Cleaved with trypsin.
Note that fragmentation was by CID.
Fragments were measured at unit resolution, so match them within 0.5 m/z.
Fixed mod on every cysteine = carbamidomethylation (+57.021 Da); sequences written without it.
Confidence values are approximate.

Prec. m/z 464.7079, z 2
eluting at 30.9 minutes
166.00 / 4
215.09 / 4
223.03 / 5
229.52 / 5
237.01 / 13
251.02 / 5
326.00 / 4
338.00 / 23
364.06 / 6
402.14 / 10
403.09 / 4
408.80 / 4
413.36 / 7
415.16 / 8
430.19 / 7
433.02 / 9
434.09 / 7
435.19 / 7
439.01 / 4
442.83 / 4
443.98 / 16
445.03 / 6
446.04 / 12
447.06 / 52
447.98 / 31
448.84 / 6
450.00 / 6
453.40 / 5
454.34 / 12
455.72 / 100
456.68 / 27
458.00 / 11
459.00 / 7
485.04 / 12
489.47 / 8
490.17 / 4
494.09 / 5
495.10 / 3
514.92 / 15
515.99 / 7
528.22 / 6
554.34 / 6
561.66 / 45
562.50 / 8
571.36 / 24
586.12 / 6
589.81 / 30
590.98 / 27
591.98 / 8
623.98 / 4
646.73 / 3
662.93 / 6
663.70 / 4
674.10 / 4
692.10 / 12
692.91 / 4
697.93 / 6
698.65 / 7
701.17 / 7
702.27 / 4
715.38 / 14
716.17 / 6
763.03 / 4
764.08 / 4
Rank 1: VSEQFTAM(+15.99)
How sure: 90%
Calculated monoisotopic mass: 927.4008 Da
Precursor mass error: +0.5 ppm
Matched intensity: 26%
Precursor neutral mass: 927.401 Da
Specificity: one end was not made by the enzyme
Stretches of unproven order: V1-Q4
Ion assignments:
  455.72 parent-H2O++
  338.00 y3
  443.98 b4
  237.01 y2
  485.04 y4
  692.10 b6
  445.03 b4 M+1
  692.91 b6 M+1
  166.00 y1
  674.10 b6-H2O